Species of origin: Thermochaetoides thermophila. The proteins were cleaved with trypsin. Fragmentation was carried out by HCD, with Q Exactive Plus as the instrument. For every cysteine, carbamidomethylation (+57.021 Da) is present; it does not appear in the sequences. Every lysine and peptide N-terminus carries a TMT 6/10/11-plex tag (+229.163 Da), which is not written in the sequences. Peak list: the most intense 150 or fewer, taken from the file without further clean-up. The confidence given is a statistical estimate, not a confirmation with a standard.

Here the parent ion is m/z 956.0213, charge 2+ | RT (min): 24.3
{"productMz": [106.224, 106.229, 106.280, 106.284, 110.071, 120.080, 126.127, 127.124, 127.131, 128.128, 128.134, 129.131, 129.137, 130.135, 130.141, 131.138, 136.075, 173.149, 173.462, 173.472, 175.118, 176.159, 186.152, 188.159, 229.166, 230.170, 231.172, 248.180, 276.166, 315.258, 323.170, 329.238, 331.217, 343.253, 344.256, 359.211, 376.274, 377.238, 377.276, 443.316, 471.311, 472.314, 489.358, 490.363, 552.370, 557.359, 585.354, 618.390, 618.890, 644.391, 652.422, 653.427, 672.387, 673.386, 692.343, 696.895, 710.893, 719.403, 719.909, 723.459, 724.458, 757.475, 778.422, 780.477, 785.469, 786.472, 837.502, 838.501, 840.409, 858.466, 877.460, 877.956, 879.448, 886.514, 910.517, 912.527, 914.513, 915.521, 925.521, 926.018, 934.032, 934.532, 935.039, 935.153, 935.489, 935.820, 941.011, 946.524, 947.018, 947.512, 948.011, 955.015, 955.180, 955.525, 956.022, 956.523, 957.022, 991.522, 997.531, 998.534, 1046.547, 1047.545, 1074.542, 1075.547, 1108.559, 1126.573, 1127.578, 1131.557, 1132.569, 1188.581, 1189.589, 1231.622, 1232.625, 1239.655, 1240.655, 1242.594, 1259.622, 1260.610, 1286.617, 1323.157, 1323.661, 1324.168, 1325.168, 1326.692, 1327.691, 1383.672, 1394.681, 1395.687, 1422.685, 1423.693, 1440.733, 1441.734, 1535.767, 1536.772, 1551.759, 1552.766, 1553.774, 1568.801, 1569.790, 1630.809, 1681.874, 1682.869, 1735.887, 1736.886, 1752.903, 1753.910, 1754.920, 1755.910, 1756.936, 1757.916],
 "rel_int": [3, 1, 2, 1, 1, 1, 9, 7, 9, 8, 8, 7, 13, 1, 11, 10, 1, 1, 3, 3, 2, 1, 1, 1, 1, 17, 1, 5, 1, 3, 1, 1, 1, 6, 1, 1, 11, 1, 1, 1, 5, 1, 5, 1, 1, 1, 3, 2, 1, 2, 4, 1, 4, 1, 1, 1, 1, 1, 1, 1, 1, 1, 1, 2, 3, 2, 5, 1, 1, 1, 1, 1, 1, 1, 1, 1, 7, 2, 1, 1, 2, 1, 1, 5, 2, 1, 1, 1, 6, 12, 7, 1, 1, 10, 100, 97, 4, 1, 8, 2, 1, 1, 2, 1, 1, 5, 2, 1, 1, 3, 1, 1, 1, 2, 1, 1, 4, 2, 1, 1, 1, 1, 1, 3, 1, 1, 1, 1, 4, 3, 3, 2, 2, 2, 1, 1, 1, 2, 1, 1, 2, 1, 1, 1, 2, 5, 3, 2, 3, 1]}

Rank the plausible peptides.
LQNSLECGGAYLK
Assignment confidence: 0.99

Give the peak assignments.
| m/z | ion |
|---|---|
| 126.127 | reporter |
| 127.124 | reporter |
| 127.131 | reporter |
| 128.128 | reporter |
| 128.134 | reporter |
| 129.131 | reporter |
| 129.137 | reporter |
| 130.135 | reporter |
| 130.141 | reporter |
| 131.138 | reporter |
| 136.075 | immonium Y |
| 230.170 | intact tag |
| 231.172 | intact tag M+1 |
| 315.258 | a1 |
| 343.253 | b1 |
| 344.256 | b1 M+1 |
| 376.274 | y1 |
| 377.276 | y1 M+1 |
| 443.316 | a2 |
| 471.311 | b2 |
| 472.314 | b2 M+1 |
| 489.358 | y2 |
| 490.363 | y2 M+1 |
| 557.359 | a3 |
| 585.354 | b3 |
| 644.391 | a4 |
| 652.422 | y3 |
| 653.427 | y3 M+1 |
| 672.387 | b4 |
| 673.386 | b4 M+1 |
| 723.459 | y4 |
| 724.458 | y4 M+1 |
| 757.475 | a5 |
| 780.477 | y5 |
| 785.469 | b5 |
| 786.472 | b5 M+1 |
| 837.502 | y6 |
| 838.501 | y6 M+1 |
| 886.514 | a6 |
| 914.513 | b6 |
| 915.521 | b6 M+1 |
| 947.018 | p-H2O^2 |
| 947.512 | p-NH3^2 |
| 948.011 | p-NH3^2 M+1 |
| 956.022 | p^2 |
| 956.523 | p^2 M+1 |
| 957.022 | p^2 M+2 |
| 997.531 | y7 |
| 998.534 | y7 M+1 |
| 1046.547 | a7 |
| 1047.545 | a7 M+1 |
| 1074.542 | b7 |
| 1075.547 | b7 M+1 |
| 1108.559 | y8-H2O |
| 1126.573 | y8 |
| 1127.578 | y8 M+1 |
| 1131.557 | b8 |
| 1132.569 | b8 M+1 |
| 1188.581 | b9 |
| 1189.589 | b9 M+1 |
| 1231.622 | a10 |
| 1232.625 | a10 M+1 |
| 1239.655 | y9 |
| 1240.655 | y9 M+1 |
| 1242.594 | b10-NH3 |
| 1259.622 | b10 |
| 1326.692 | y10 |
| 1327.691 | y10 M+1 |
| 1394.681 | a11 |
| 1395.687 | a11 M+1 |
| 1422.685 | b11 |
| 1423.693 | b11 M+1 |
| 1440.733 | y11 |
| 1441.734 | y11 M+1 |
| 1535.767 | b12 |
| 1536.772 | b12 M+1 |
| 1551.759 | y12-NH3 |
| 1552.766 | y12-NH3 M+1 |
| 1553.774 | y12-NH3 M+2 |
| 1568.801 | y12 |